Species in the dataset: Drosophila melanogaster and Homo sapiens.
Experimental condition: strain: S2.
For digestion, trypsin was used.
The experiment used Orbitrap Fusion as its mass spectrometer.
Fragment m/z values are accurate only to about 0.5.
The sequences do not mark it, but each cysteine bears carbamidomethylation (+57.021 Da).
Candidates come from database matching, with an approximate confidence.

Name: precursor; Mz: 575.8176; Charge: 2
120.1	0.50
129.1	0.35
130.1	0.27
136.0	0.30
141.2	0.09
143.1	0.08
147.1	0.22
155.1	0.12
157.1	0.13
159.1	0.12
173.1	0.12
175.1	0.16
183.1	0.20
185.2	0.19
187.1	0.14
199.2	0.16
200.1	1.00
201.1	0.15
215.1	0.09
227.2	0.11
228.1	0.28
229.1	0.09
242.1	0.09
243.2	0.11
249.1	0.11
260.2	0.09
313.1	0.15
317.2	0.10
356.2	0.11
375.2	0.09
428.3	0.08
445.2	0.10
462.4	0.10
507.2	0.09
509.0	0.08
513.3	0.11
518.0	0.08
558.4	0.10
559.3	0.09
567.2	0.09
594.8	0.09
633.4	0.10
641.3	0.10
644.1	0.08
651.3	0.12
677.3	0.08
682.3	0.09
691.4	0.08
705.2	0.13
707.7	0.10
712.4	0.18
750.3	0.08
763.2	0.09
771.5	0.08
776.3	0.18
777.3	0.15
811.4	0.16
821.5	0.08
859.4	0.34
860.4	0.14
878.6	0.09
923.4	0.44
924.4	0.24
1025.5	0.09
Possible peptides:
* NIFAM[Oxidation]LQGIK: 0.99
PTMs: oxidation on M5; Chemical formula: C52H87N13O14S; Theoretical neutral mass: 1149.6216 Da; Precursor mass error: -0.8 ppm; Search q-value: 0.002; Protein match: Hyrax (hyx, Q9VHI1); Residues: 248-257; Measured neutral mass: 1149.621 Da
Peak assignments: 147.1 (y1), 260.2 (y2), 317.2 (y3), 445.2 (y4), 558.4 (y5), 705.2 (y6), 776.3 (y7), 923.4 (y8), 462.4 (y8++), 228.1 (b2), 375.2 (b3), 129.1 (y1-H2O), 242.1 (y2-H2O), 243.2 (y2-NH3), 200.1 (a2), 120.1 (immonium F), 924.4 (y8 iso1)